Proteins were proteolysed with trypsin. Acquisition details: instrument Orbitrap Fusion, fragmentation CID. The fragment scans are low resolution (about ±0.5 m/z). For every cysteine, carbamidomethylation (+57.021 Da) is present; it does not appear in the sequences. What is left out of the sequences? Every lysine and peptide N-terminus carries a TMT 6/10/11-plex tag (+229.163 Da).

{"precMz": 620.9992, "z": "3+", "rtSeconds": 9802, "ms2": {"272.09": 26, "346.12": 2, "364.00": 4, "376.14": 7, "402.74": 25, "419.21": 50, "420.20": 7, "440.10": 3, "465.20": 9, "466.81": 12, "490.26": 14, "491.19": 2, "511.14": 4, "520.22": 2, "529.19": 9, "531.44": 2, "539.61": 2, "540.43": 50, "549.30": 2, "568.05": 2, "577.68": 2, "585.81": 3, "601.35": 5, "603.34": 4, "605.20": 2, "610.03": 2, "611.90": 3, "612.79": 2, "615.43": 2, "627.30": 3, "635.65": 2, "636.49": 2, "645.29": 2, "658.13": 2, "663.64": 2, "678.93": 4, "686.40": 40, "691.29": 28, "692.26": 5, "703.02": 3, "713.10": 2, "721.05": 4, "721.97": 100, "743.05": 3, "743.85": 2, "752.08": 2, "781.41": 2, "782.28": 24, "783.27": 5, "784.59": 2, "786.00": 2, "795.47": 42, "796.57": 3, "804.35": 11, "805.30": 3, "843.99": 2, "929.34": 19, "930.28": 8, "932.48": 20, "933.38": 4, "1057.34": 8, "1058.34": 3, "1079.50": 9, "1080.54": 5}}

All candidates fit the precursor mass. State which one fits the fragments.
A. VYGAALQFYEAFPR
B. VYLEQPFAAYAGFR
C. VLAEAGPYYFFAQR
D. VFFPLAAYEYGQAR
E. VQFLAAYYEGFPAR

The answer is A, VYGAALQFYEAFPR. Matched ions (b and y): 14 for A, 1 for B, 2 for C, 0 for D and 3 for E.

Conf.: firm
Assigned peaks:
721.97	b11(2+)
540.43	b8(2+)
419.21	y3
795.47	b12(2+)
686.40	b10(2+)
691.29	b5
272.09	y2
402.74	b6(2+)
782.28	y6
932.48	b7
929.34	y7
490.26	y4
466.81	b7(2+)
804.35	b6
529.19	y8(2+)
1079.50	b8
465.20	y7(2+)
1057.34	y8
930.28	y7 13C
420.20	y3 13C
692.26	b5 13C
1080.54	b8 13C
783.27	y6 13C
933.38	b7 13C
585.81	y9(2+)
1058.34	y8 13C
805.30	b6 13C
491.19	y4 13C
549.30	b3